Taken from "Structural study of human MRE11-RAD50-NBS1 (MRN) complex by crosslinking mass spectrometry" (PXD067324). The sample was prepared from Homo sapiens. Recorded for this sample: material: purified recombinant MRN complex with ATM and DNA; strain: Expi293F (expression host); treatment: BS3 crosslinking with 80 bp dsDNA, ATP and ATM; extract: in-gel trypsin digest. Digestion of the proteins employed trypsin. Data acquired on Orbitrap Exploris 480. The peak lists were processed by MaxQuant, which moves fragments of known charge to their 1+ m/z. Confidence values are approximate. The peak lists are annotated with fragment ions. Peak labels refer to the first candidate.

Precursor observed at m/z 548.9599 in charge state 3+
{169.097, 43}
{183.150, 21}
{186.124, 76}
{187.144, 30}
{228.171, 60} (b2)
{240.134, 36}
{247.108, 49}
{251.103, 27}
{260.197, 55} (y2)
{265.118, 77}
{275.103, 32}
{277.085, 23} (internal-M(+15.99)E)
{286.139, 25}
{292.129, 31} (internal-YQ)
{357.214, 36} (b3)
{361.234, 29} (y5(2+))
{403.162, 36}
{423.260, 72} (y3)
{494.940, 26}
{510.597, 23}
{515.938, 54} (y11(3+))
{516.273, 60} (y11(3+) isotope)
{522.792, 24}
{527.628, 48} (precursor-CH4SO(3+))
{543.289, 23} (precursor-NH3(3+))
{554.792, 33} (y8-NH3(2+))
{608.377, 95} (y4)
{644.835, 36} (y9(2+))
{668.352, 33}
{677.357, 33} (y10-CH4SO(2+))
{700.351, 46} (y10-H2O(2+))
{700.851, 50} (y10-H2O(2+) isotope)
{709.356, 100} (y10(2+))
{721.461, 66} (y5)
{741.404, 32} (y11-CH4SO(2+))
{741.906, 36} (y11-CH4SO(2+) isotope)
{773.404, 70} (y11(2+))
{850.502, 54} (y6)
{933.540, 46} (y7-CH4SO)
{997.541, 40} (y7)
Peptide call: VKEYQM(+15.99)ELK(+57.02)YLK 90%
Modified residues: oxidation on M6 and carbamidomethylation on K9
Calculated monoisotopic mass: 1643.8593 Da
Matched intensity: 69%
Bonds covered: 9 of 11
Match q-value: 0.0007
Protein: DNA repair protein RAD50 (RAD50, Q92878)
Location: 203-214
Organism: Homo sapiens
Neutral mass: 1643.858 Da
Residues whose order the peaks leave open: Y4-Q5, L11-K12